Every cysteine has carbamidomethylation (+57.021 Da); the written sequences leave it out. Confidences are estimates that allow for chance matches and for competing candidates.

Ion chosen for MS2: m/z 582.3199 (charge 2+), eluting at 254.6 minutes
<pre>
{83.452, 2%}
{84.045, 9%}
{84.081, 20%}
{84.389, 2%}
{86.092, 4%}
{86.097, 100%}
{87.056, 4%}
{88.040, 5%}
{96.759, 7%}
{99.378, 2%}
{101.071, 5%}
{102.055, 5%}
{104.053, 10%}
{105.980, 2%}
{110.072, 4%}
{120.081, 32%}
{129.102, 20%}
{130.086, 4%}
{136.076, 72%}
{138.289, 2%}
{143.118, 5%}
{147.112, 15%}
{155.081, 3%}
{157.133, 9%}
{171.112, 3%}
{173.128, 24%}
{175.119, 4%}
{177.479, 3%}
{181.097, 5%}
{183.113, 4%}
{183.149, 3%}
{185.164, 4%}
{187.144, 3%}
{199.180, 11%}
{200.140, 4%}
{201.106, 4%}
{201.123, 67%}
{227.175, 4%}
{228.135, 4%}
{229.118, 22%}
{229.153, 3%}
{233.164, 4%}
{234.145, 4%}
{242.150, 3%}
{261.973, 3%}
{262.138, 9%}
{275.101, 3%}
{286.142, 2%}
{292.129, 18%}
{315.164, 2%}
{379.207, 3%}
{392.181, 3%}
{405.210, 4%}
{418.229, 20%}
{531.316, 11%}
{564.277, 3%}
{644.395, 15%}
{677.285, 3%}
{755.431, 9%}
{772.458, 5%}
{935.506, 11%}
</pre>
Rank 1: DLYQIIGVDK (prob. 99%)
Modified residues: none
Molecular formula: C53H86N12O17
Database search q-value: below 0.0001
Protein: J domain-containing protein (TRIADDRAFT_21399, B3RQ84)
Protein positions: 15-24
What each peak is:
<pre>
{83.452, 2%} (n/a)
{84.045, 9%} (imm Q-NH3)
{84.081, 20%} (imm K-NH3)
{84.389, 2%} (n/a)
{86.092, 4%} (n/a)
{86.097, 100%} (imm L/I)
{87.056, 4%} (n/a)
{88.040, 5%} (a1)
{96.759, 7%} (n/a)
{99.378, 2%} (n/a)
{101.071, 5%} (imm Q)
{102.055, 5%} (n/a)
{104.053, 10%} (n/a)
{105.980, 2%} (n/a)
{110.072, 4%} (n/a)
{120.081, 32%} (n/a)
{129.102, 20%} (y1-H2O)
{130.086, 4%} (y1-NH3)
{136.076, 72%} (imm Y)
{138.289, 2%} (n/a)
{143.118, 5%} (internal IG-CO)
{147.112, 15%} (y1)
{155.081, 3%} (n/a)
{157.133, 9%} (n/a)
{171.112, 3%} (internal IG)
{173.128, 24%} (n/a)
{175.119, 4%} (n/a)
{177.479, 3%} (n/a)
{181.097, 5%} (n/a)
{183.113, 4%} (n/a)
{183.149, 3%} (n/a)
{185.164, 4%} (n/a)
{187.144, 3%} (n/a)
{199.180, 11%} (internal II-CO)
{200.140, 4%} (n/a)
{201.106, 4%} (n/a)
{201.123, 67%} (a2)
{227.175, 4%} (internal II)
{228.135, 4%} (n/a)
{229.118, 22%} (b2)
{229.153, 3%} (n/a)
{233.164, 4%} (n/a)
{234.145, 4%} (n/a)
{242.150, 3%} (internal QI)
{261.973, 3%} (n/a)
{262.138, 9%} (y2)
{275.101, 3%} (n/a)
{286.142, 2%} (n/a)
{292.129, 18%} (internal YQ)
{315.164, 2%} (n/a)
{379.207, 3%} (n/a)
{392.181, 3%} (b3)
{405.210, 4%} (internal LYQ)
{418.229, 20%} (y4)
{531.316, 11%} (y5)
{564.277, 3%} (n/a)
{644.395, 15%} (y6)
{677.285, 3%} (n/a)
{755.431, 9%} (y7-NH3)
{772.458, 5%} (y7)
{935.506, 11%} (y8)
</pre>

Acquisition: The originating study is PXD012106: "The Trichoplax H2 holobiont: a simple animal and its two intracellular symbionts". Source organism: Trichoplax sp. H2. The sample: material: whole animals. Digestion of the proteins employed trypsin. MS instrument: Q Exactive | fragmentation: HCD.